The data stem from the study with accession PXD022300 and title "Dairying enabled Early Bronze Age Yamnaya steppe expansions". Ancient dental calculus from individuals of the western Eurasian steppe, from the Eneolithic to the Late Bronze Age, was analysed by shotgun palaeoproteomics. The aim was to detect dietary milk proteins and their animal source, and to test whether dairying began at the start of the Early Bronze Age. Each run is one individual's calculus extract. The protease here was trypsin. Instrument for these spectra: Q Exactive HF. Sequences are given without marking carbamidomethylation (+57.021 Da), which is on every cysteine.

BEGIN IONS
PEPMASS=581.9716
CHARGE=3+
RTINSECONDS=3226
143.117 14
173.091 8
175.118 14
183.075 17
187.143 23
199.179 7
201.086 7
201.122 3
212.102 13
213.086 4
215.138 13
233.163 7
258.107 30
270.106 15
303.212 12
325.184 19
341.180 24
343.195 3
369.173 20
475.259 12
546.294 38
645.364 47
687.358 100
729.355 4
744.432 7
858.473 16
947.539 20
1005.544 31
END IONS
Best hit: EAGLPDGVFNVVAGN(deam)RK
Assignment confidence: 98%
Molecular formula: C76H122N22O25 | Bonds covered: 10 of 16 | Precursor neutral mass: 1742.893 Da | Order not fixed by the main ion series: E1-A2, P5-V8, G14-N15, R16-K17
Marked peaks: y2 at 303.212, y4 at 475.259, y5 at 546.294, y6 at 645.364, y7 at 744.432, y8 at 858.473, y9 at 1005.544, y13²⁺ at 687.358, b2 at 201.086, b3 at 258.107, b2-H2O at 183.075, a2 at 173.091, internal-PD at 213.086, internal-PDG at 270.106, internal-PDGV at 369.173